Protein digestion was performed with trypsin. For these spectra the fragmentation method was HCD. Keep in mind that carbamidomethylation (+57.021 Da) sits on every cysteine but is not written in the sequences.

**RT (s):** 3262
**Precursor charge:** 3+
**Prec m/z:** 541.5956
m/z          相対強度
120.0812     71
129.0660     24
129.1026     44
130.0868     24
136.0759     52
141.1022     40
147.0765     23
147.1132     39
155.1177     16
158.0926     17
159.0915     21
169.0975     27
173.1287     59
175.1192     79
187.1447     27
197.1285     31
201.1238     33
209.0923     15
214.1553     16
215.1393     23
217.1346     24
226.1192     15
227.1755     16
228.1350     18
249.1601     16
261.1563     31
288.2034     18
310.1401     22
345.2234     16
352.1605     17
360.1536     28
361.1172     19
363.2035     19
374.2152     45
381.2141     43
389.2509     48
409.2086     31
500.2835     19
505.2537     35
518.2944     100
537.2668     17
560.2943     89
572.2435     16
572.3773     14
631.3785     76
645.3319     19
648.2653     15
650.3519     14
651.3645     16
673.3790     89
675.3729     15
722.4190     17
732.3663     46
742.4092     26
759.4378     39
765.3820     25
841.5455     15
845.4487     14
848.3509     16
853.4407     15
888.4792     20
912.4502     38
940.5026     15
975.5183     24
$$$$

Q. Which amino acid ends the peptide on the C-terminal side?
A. Arginine [R].

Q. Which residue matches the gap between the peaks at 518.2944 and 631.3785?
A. gap=113.0841; residue=leucine or isoleucine (L/I); residue mass=113.0841

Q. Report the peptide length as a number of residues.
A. It contains 14 residues.

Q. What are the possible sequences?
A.
1. SSMDNLSEQIETLR: 0.99

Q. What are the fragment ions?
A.
- 518.2944: y4
- 175.1192: y1
- 631.3785: y5
- 389.2509: y3
- 759.4378: y6
- 742.4092: y6-NH3
- 975.5183: y8
- 147.0765: a2
- 888.4792: y7
- 361.1172: internal MDN
- 500.2835: y4-H2O
- 288.2034: y2
- 158.0926: y1-NH3
- 648.2653: b6
Further peaks fit a co-eluting peptide: APFDLFENK (2+), giving y1 147.1132, b2 169.0975, y2 261.1563, y4 537.2668, y5 650.3519, y6 765.3820, y7 912.4502